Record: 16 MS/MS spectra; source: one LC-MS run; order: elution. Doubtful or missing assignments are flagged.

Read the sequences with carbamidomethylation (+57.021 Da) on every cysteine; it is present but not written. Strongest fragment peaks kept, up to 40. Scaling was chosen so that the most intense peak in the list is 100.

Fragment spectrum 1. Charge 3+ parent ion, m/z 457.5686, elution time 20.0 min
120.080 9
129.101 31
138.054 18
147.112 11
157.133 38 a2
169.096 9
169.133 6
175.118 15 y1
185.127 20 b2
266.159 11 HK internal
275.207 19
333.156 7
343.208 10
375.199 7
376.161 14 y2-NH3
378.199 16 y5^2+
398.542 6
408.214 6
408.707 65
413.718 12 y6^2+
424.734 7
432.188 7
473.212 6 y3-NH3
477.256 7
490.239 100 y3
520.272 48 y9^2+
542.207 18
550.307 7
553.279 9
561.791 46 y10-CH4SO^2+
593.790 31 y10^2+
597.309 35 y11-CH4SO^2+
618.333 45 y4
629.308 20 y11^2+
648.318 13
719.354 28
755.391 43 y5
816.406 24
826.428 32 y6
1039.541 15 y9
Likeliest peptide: LAM[Oxidation]GGVAHKPW[Dioxidation]R (confidence 0.90)
Elemental formula: C60H95N19O16S; Protein: Molybdopterin dehydrogenase, FAD-binding (Fjoh_4201, A5FC65); Precursor neutral mass: 1369.684 Da

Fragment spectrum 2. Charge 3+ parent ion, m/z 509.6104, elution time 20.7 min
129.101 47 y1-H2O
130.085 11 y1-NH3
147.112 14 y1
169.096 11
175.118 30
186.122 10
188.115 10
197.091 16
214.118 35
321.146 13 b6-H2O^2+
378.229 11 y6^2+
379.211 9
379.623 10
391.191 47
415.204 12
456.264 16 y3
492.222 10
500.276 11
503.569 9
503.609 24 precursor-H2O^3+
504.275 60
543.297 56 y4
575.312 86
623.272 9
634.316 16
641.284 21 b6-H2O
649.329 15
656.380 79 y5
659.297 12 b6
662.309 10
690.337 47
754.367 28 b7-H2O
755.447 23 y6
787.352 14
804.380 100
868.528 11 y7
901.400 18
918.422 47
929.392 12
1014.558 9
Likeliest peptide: EDKTGQLVLSH[Oxidation]RK (confidence 0.75)
Precursor neutral mass: 1525.809 Da

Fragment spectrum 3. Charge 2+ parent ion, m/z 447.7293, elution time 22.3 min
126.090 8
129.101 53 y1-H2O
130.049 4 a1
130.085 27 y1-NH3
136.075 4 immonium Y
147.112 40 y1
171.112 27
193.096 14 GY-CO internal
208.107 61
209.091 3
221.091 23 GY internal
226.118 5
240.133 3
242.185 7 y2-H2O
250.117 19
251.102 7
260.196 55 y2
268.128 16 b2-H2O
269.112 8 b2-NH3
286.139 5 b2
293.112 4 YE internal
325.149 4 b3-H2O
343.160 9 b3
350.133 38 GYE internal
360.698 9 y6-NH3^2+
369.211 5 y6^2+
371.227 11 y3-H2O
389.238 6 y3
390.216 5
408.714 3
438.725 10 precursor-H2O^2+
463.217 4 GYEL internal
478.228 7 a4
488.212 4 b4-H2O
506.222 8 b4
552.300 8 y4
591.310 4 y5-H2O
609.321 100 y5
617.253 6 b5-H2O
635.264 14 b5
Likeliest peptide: [Acetyl]-DKGYELK (confidence 0.90)
Elemental formula: C40H63N9O14; Protein: Dihydrolipoyl dehydrogenase (Fjoh_4676, A5FAU2); Precursor neutral mass: 893.444 Da

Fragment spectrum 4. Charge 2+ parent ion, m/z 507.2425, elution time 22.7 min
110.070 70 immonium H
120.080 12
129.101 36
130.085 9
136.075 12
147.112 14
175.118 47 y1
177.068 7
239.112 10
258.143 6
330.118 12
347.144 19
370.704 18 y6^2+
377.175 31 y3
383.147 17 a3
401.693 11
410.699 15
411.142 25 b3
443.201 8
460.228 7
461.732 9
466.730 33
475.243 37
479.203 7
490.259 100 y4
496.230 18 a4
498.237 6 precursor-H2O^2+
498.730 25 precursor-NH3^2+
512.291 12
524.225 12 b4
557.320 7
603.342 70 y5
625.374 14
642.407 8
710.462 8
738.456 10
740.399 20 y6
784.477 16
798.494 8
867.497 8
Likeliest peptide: [Formyl]-MNHILSDR (confidence 0.80)
Precursor neutral mass: 1012.470 Da

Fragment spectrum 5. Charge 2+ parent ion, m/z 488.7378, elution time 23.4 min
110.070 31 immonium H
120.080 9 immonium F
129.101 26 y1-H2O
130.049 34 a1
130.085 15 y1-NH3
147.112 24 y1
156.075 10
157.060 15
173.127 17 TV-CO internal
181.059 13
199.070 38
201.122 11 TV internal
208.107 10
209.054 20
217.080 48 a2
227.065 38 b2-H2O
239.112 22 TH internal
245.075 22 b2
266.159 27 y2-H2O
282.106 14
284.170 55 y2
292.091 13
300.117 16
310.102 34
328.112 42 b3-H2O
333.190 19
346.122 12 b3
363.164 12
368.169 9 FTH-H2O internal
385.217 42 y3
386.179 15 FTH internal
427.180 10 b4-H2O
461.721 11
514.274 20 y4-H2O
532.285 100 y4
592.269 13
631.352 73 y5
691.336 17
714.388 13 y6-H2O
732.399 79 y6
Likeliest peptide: [Acetyl]-DSTVFTHK (confidence 0.90)
Elemental formula: C43H65N11O15; Protein: Transporter (Fjoh_5008, A5F9W0); Precursor neutral mass: 975.461 Da

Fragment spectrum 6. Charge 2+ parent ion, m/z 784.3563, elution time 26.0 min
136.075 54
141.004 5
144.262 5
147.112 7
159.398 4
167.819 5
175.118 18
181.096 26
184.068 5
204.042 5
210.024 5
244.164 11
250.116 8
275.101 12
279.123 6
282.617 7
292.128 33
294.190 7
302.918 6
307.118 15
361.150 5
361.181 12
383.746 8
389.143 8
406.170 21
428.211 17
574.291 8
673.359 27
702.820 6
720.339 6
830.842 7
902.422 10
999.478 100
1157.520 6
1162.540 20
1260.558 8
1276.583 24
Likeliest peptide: unidentified
Precursor neutral mass: 1566.698 Da

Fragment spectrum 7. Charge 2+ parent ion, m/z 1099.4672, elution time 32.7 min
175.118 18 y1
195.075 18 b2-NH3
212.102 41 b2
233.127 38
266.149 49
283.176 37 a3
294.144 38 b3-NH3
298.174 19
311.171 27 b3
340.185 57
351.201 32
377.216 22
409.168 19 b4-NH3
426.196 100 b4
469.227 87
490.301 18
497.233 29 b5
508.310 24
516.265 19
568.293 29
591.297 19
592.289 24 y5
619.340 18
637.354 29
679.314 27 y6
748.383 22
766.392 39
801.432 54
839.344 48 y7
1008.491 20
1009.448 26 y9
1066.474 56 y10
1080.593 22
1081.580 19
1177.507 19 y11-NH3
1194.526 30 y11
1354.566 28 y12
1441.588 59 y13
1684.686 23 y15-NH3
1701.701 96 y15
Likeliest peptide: [Delta:H(2)C(2)]-QGVDAPYSCQGGICSSCLGR (confidence 0.85)
Protein: Ferredoxin (Fjoh_1048, A5FL38); Precursor neutral mass: 2196.920 Da

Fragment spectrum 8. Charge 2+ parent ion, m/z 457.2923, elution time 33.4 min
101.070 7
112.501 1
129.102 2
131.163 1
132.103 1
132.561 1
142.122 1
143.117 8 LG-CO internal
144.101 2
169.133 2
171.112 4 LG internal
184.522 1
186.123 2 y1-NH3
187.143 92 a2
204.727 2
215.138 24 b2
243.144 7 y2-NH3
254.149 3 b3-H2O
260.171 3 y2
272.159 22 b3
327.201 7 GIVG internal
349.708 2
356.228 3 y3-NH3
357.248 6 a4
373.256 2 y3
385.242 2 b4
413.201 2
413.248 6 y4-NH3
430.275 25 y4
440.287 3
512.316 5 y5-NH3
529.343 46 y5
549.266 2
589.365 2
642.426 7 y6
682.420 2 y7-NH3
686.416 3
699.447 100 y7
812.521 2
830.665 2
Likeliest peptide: TLGIVGIGR[Dimethyl] (confidence 0.90)
Elemental formula: C41H76N12O11; Protein: D-isomer specific 2-hydroxyacid dehydrogenase, NAD-binding (Fjoh_2461, A5FH27); Precursor neutral mass: 912.570 Da

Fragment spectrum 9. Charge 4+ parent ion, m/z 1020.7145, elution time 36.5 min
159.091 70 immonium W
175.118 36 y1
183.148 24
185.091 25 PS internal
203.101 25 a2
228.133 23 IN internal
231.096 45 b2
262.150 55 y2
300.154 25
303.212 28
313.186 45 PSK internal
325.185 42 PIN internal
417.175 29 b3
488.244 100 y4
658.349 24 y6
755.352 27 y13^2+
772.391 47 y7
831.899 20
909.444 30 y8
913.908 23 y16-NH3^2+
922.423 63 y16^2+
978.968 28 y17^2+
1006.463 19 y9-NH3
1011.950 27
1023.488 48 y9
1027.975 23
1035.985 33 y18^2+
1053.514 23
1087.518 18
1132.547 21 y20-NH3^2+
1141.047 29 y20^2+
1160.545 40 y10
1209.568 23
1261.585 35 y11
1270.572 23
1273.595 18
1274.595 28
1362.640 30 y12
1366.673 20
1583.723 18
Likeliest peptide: TEWFDPSKPATTYCN[Deamidated]PINIGYNFTTHNHNGIPESR (confidence 0.80) / TEWFDPSKPATTYCNPINIGYNFTTHNHNGIPESR via the M+1 peak (confidence 0.05)
Deamidation and a 13C precursor both add about 1 Da.
Protein: Candidate beta-D-glycosidase/alpha-L-glycosidase Glycoside hydrolase family 43 (Fjoh_3519, A5FE30); Precursor neutral mass: 4078.829 Da

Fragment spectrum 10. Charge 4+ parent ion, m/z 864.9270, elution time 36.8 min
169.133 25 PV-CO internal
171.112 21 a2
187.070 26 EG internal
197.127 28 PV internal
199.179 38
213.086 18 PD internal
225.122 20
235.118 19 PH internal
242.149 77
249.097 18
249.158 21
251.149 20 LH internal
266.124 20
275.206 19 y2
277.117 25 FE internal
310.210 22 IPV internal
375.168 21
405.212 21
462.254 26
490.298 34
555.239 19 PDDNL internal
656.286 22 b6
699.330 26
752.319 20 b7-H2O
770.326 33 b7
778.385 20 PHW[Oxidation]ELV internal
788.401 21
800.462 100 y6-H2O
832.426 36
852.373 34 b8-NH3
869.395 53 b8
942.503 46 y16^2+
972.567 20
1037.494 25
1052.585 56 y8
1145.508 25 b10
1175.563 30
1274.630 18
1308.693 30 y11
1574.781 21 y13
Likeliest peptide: TPDDNLNVFEEGEIPVLHEGAQPHW[Oxidation]ELVKK (confidence 0.35)
Precursor neutral mass: 3455.679 Da

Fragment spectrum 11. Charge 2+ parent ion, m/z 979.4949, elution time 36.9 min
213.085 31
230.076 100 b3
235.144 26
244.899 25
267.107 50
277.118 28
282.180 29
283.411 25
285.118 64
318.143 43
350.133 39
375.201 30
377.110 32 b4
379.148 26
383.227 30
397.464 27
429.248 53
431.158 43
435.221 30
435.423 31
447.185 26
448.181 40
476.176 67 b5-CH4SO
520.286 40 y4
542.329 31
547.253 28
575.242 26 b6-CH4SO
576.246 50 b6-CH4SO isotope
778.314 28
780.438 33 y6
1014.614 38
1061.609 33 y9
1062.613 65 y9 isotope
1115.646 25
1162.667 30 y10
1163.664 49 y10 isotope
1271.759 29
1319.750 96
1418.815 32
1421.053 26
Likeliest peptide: GDGM[Oxidation]YVGVTPALFINMKK via the M+1 peak (confidence 0.85)
Elemental formula: C88H141N21O25S2; Protein: Outer membrane protein beta-barrel domain-containing protein (Fjoh_1517, A5FJR6); Precursor neutral mass: 1956.975 Da (M+1 peak)

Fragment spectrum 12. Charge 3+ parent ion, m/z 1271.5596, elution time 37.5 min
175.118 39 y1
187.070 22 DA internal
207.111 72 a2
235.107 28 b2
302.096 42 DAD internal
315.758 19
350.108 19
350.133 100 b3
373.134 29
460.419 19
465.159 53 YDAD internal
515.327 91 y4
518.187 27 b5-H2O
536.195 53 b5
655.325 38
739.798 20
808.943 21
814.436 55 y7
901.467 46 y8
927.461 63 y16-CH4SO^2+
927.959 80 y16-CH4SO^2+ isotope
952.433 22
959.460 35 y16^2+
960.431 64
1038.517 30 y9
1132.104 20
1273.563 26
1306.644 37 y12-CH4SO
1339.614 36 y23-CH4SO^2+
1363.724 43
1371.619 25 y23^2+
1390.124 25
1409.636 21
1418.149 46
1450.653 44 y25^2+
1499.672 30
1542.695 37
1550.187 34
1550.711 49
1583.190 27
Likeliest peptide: AYDADITYGTNN[Deamidated]EFGFDYLRDNM[Oxidation]AHSPSDLVQR (confidence 0.35) / AYDADITYGTN[Deamidated]NEFGFDYLRDNM[Oxidation]AHSPSDLVQR (confidence 0.35) / AYDADITYGTNNEFGFDYLRDNM[Oxidation]AHSPSDLVQR via the M+1 peak (confidence 0.15)
Deamidation and a 13C precursor both add about 1 Da.
Protein: Protein translocase subunit SecA (secA, A5F9W6); Precursor neutral mass: 3811.657 Da

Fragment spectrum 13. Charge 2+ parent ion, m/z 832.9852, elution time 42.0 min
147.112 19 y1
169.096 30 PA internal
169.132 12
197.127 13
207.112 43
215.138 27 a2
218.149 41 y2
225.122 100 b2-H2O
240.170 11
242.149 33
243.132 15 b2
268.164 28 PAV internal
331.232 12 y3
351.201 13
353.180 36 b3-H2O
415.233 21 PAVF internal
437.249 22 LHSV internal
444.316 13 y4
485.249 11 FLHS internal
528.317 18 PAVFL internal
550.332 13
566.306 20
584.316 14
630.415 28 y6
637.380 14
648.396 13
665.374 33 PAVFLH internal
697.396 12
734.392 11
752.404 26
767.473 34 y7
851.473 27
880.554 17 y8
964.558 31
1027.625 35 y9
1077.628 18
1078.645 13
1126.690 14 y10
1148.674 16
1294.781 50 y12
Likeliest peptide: [Acetyl]-VTQPAVFLHSVILAK (confidence 0.85)
Elemental formula: C79H129N19O20; Protein: Malonyl CoA-acyl carrier protein transacylase (Fjoh_1730, A5FJ54); Precursor neutral mass: 1663.956 Da

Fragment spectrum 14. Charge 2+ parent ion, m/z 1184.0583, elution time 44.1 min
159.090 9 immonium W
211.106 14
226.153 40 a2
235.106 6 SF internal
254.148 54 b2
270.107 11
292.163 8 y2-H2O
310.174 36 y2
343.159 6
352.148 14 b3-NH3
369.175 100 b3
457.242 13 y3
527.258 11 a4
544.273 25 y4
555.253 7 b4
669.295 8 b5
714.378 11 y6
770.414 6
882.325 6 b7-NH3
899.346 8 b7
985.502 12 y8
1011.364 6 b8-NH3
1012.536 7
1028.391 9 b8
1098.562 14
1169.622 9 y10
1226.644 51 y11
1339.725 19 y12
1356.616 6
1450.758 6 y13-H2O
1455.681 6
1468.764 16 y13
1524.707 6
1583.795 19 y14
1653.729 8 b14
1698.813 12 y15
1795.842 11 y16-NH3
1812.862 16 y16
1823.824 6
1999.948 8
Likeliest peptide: [Delta:H(2)C(2)]-VQDWNDDEIGAIRDAVSFYK (confidence 0.85)
Protein: Small ribosomal subunit protein uS13 (rpsM, A5FN18); Precursor neutral mass: 2366.102 Da

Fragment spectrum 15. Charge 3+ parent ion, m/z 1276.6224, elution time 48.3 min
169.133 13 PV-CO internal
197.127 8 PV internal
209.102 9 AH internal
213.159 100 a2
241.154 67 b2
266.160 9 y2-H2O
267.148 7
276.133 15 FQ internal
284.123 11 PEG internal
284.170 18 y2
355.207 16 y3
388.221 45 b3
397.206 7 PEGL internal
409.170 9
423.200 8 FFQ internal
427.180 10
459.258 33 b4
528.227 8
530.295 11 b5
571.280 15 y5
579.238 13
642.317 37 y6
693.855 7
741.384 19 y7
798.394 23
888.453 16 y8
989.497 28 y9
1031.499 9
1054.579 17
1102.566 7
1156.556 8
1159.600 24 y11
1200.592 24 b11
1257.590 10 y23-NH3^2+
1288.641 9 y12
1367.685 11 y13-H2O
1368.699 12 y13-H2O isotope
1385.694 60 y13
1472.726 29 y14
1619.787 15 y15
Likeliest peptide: [Delta:H(2)C(2)]-TIFAAGNDDLRPVM[Oxidation]SGVFFQFSPEGLTFVATDAHK (confidence 0.85)
Protein: Beta sliding clamp (Fjoh_2720, A5FGC6); Precursor neutral mass: 3826.845 Da

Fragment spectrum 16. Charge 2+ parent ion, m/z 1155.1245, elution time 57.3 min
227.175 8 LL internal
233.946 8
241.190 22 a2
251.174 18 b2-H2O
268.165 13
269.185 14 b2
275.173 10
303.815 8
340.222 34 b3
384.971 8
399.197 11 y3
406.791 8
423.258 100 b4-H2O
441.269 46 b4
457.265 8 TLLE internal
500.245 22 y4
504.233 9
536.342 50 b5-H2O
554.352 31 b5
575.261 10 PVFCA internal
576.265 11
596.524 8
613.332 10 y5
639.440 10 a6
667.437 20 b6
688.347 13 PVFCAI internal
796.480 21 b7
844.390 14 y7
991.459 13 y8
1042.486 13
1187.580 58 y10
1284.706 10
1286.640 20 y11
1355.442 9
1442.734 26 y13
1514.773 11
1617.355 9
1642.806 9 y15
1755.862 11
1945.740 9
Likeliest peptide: [Acetyl]-LLATLLEAGVVPVFCAITHDK (confidence 0.90)
Elemental formula: C106H173N25O30S; Protein: Acetylglutamate kinase (argB, A5FEC1); Precursor neutral mass: 2308.234 Da

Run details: Sampled organism(s): Flavobacterium johnsoniae UW101. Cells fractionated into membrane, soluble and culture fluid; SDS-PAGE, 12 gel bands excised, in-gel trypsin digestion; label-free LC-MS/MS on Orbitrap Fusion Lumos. Digest: trypsin. The experiment used Orbitrap Fusion Lumos as its mass spectrometer.